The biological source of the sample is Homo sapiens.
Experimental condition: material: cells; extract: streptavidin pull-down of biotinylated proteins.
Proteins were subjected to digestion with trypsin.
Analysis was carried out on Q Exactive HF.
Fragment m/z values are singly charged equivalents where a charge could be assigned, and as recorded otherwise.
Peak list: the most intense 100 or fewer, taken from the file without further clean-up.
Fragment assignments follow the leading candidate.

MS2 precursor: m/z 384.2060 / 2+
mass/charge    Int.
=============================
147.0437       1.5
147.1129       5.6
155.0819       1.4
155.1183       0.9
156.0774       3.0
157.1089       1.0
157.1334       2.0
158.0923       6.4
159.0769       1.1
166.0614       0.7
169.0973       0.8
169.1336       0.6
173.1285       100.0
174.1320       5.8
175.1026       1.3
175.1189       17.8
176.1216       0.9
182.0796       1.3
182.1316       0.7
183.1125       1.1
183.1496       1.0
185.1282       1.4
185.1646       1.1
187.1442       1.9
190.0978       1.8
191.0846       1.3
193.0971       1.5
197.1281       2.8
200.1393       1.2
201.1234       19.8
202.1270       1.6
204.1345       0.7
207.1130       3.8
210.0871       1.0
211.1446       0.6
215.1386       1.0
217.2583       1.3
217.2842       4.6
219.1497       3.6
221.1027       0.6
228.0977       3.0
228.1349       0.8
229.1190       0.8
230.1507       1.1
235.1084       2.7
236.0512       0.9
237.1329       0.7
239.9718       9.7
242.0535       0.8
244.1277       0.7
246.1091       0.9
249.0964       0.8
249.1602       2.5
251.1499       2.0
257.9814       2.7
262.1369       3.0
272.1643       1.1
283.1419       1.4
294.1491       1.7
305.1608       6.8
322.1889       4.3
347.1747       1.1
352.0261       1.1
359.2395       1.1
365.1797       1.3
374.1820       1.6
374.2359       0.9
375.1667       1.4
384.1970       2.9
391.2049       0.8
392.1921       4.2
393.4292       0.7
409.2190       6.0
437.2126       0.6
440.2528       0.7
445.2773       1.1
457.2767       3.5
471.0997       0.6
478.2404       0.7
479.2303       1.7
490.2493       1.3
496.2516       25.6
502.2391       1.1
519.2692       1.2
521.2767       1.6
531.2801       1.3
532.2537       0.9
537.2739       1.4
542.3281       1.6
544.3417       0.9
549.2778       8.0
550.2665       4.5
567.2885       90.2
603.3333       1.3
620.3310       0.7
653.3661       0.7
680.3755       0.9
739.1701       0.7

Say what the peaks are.
175.1189 is y1, 322.1889 is y2, 409.2190 is y3, 496.2516 is y4, 567.2885 is y5, 680.3755 is y6, 201.1234 is b2, 157.1089 is y1-H2O, 158.0923 is y1-NH3, 305.1608 is y2-NH3, 391.2049 is y3-H2O, 392.1921 is y3-NH3, 478.2404 is y4-H2O, 549.2778 is y5-H2O, 550.2665 is y5-NH3, 183.1125 is b2-H2O, 173.1285 is a2, 157.1334 is internal LA-CO, 159.0769 is internal AS, 185.1282 is internal LA, 207.1130 is internal SF-CO, 228.0977 is internal ASS-H2O, 235.1084 is internal SF, 246.1091 is internal ASS, 174.1320 is a2 isotope, 176.1216 is y1 isotope, 202.1270 is b2 isotope

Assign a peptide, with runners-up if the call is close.
SLASSFR
Match probability: 99%

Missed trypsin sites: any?
None were missed.